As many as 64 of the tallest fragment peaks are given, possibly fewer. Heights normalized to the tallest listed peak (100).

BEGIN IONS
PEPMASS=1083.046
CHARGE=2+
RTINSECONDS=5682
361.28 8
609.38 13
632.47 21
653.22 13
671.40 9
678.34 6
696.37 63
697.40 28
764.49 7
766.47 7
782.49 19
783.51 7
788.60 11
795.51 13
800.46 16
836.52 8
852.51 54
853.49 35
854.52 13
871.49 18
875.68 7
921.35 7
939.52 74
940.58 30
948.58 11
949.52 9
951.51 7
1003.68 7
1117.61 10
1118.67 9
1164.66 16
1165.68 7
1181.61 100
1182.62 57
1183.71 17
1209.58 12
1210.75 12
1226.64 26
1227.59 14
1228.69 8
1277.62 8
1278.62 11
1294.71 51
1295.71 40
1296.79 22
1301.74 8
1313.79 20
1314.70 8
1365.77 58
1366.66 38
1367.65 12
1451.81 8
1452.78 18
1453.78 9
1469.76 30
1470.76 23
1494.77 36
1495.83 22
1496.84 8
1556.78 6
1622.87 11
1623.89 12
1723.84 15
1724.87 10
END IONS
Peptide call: AEGLATQEALNQSGVSTM[Oxidation]TLK, 0.99
Calculated monoisotopic mass: 2164.0682 Da
Matched intensity: 82%
Bonds covered: 12 of 20
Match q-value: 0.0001
Source protein: Glucose-6-phosphate isomerase (B9G79_14760, A0A1Z3NBC0)
Position in protein: 334-354
Protein's organism: Bdellovibrio bacteriovorus
Interpreted peaks: y3 at 361.28, y5 at 609.38, b7-H2O at 653.22, b7 at 671.40, y6-H2O at 678.34, y6 at 696.37, y6+i at 697.40, b8-H2O at 782.49, y7 at 795.51, b8 at 800.46, y8 at 852.51, y8+i at 853.49, b9 at 871.49, y9 at 939.52, y9+i at 940.58, y11-NH3 at 1164.66, y11-NH3+i at 1165.68, y11 at 1181.61, y11+i at 1182.62, b12-NH3 at 1209.58, b12 at 1226.64, b12+i at 1227.59, y12-NH3 at 1277.62, y12 at 1294.71, y12+i at 1295.71, b13 at 1313.79, b13+i at 1314.70, y13 at 1365.77, y13+i at 1366.66, b15-H2O at 1451.81, b15-NH3 at 1452.78, b15-NH3+i at 1453.78, b15 at 1469.76, b15+i at 1470.76, y14 at 1494.77, y14+i at 1495.83, b16 at 1556.78, y15 at 1622.87, y15+i at 1623.89, y16 at 1723.84, y16+i at 1724.87

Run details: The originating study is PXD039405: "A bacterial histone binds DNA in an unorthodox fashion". Conditions of this sample: organism: Bdellovibrio bacteriovorus; material: cells; extract: sucrose gradient top fraction (soluble cytosolic proteins); method: LTQ Orbitrap Velos, CID, 120 min stepped gradient. Protease used: trypsin. Peptides were fragmented with CID. MS2 resolution: low (0.5 m/z tolerance).